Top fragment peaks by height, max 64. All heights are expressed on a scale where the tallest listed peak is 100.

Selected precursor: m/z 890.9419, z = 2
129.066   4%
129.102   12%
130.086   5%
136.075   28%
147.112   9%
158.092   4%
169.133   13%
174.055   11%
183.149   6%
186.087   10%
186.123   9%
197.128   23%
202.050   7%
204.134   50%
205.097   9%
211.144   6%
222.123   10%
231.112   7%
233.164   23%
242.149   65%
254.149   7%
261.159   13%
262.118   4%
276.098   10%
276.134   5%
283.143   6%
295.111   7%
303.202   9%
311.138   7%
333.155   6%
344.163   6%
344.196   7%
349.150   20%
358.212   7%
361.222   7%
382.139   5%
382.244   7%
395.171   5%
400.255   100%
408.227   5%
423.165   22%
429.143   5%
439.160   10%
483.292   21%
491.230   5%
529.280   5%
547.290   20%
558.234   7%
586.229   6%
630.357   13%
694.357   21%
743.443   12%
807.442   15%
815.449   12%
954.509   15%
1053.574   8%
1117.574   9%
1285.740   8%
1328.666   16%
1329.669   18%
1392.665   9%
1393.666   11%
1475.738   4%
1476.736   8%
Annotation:
129.07 → b2
129.10 → y1-H2O
130.09 → y1-NH3
136.08 → imm(Y)
147.11 → y1
169.13 → internal PV-CO
186.12 → y2-H2O
197.13 → internal PV
204.13 → y2
205.10 → internal FG
233.16 → internal LF-CO
242.15 → b3
254.15 → internal PVG
261.16 → internal LF
276.10 → internal GW(+31.99)
283.14 → internal YF-CO
295.11 → internal FM(+15.99)
303.20 → y3
311.14 → internal YF
344.16 → internal M(+15.99)PV
382.14 → internal W(+31.99)Y
382.24 → y4-H2O
400.26 → y4
408.23 → internal FLF
423.17 → internal FGW(+31.99)
439.16 → internal GW(+31.99)Y
483.29 → y5-CH4SO
491.23 → internal FM(+15.99)PV
547.29 → y5
586.23 → internal FGW(+31.99)Y
630.36 → y6-CH4SO
694.36 → y6
743.44 → y7-CH4SO
807.44 → y7
954.51 → y8
1053.57 → y9-CH4SO
1117.57 → y9
1328.67 → y11-CH4SO
1329.67 → y11-CH4SO 13C
1392.67 → y11
1393.67 → y11 13C
1475.74 → y12-CH4SO
1476.74 → y12-CH4SO 13C
Best match: GALFGW(+31.99)YFLFM(+15.99)PVGK, very likely
Modifications: dioxidation on W6 and oxidation on M11
Chemical formula: C89H121N17O20S
Theoretical neutral mass: 1779.8695 Da
Error: -0.1 ppm
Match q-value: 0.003
Organism: Coprothermobacter proteolyticus

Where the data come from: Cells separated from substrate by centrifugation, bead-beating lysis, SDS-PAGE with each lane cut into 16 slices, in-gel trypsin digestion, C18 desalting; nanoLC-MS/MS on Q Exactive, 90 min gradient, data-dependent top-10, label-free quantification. enzyme=trypsin. Mass spectrometer: Q Exactive. Fragmentation method: HCD.